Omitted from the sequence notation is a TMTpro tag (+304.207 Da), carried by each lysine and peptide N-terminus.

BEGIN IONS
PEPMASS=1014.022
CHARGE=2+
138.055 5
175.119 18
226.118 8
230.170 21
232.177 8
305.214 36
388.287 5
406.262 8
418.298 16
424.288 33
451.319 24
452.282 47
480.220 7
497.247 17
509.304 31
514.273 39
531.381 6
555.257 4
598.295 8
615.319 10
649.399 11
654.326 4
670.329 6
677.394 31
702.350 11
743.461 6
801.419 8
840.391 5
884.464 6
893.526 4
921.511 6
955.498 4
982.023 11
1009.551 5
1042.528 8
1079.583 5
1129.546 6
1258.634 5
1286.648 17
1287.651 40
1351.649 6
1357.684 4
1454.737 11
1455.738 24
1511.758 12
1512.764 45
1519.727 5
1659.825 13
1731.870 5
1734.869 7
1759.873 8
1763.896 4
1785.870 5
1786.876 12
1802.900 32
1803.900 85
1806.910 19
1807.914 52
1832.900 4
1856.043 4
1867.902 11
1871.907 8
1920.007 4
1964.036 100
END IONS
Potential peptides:
  FGPAPFSSMVSTPQNR (60%)
  FGPAPFSAM(+15.99)VSTPQNR (25%)
Observed mass: 2026.029 Da
Peaks accounted for under the best match: 175.119 (y1); 226.118 (int GPA); 305.214 (whole tag); 424.288 (a1); 452.282 (b1); 497.247 (y4-NH3); 509.304 (b2); 514.273 (y4); 598.295 (y5-NH3); 615.319 (y5); 649.399 (a4); 677.394 (b4); 702.350 (y6); 801.419 (y7); 921.511 (b6)

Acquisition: The material is from Mus musculus. The sample: strain: C57BL/6J; genotype: wild type; mixed in run: ages 6, 15, 24 and 30 months. The protease used was trypsin. Instrument for these spectra: Orbitrap Fusion Lumos.